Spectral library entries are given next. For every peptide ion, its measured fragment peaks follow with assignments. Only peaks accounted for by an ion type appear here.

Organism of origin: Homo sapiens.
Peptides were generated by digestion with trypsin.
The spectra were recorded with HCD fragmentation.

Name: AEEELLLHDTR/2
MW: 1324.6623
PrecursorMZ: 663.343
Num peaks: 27
102.0554 32 Imm-E
110.0716 56 Imm-H
173.0922 43 a2
175.1194 24 y1
199.1803 20 internal LL-28
201.0871 52 b2
227.1753 20 internal LL
231.0980 21 internal EE-28
241.0821 17 internal EE-18
243.1340 4 internal EL
259.0929 26 internal EE
276.1669 100 y2
330.1301 19 b3
372.1750 9 internal EEL
391.1946 16 y3
434.2595 6 y7^2
459.1732 21 b4
528.2516 42 y4
563.2987 9 y9^2
572.2598 14 b5
641.3361 58 y5
685.3412 8 b6
754.4217 41 y6
867.5079 22 y7
996.5480 14 y8
1050.5037 11 b9
1125.5946 19 y9
Probability: 99%

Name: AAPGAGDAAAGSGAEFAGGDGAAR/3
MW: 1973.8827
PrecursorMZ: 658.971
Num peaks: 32
102.0555 14 Imm-E
115.0868 9 a2
120.0810 100 Imm-F
129.0659 9 internal GA
143.0814 6 b2
155.0813 6 internal PG
158.0924 4 y1-17
175.1191 16 y1
191.1179 6 internal FA-28
201.0871 6 internal AE
219.1128 4 internal FA
226.1186 9 internal APG
229.1304 5 y2-17
240.1343 8 b3
244.0925 4 internal AGD
246.1561 4 y2
283.1409 4 internal PGAG
374.2144 49 y4
398.1681 21 internal PGAGD
469.2052 7 internal PGAGDA
489.2410 6 y5
522.2338 6 b7-18
540.2409 12 b7
546.2635 16 y6
593.2706 5 b8-18
603.2844 96 y7
611.2787 11 b8
674.3214 51 y8
682.3135 6 b9
821.3895 27 y9
950.4373 9 y10
1025.4733 4 b14
Probability: 99%

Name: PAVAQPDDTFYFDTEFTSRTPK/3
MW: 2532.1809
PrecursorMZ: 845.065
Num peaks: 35
101.0715 6 Imm-Q
120.0805 20 Imm-F
129.1022 14 y1-18
130.0862 4 y1-17
136.0755 14 Imm-Y
141.1022 29 a2
143.1180 5 internal AV-28
147.1127 18 y1
169.0968 71 b2
171.1122 5 internal AV
200.1023 4 internal AQ
244.1655 9 y2
268.1648 43 b3
328.1158 11 internal PDD
339.2028 25 b4
467.2569 21 b5
689.3959 4 y6
836.4573 11 y7
870.4236 4 y14^2
870.9199 9 y14^2 13C
927.9351 4 y15^2
985.4456 4 y16^2
1024.9673 4 y17-18^2
1025.4602 10 b10-17
1033.9702 100 y17^2
1066.5481 11 y9
1089.0020 5 y18-18^2
1089.4902 25 y18-17^2
1097.9918 4 y18^2
1133.5229 25 y19^2
1181.5754 11 y10
1183.0487 5 y20^2
1183.5449 13 y20^2 13C
1328.6348 11 y11
1491.7009 4 y12
Probability: 99%